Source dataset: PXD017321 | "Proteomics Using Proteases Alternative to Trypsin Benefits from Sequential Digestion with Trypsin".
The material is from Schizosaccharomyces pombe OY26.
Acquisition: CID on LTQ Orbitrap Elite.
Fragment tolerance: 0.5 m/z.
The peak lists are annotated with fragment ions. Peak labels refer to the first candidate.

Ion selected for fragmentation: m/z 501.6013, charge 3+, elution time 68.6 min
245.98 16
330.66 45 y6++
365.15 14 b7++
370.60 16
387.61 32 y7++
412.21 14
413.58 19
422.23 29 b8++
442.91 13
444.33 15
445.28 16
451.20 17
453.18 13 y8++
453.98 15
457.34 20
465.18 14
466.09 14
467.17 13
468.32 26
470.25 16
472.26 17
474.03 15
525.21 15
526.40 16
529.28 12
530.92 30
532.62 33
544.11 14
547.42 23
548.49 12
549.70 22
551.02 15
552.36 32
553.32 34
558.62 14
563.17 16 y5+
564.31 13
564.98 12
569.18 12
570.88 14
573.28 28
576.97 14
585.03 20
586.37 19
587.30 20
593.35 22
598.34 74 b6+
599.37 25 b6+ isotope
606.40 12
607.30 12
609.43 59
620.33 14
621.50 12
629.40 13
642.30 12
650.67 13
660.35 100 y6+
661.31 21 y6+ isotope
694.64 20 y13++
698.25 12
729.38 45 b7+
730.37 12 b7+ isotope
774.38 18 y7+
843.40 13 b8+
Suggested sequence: DAKAVIMNPSESLK (90%)
PTMs: none
Chemical formula: C64H111N17O22S
Calculated monoisotopic mass: 1501.7810 Da
Matched intensity: 35%
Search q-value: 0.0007
From protein: Uncharacterized alpha-1,2-galactosyltransferase C8D2.17 (pi048, O13640)
Protein positions: 148-161
Measured neutral mass: 1501.782 Da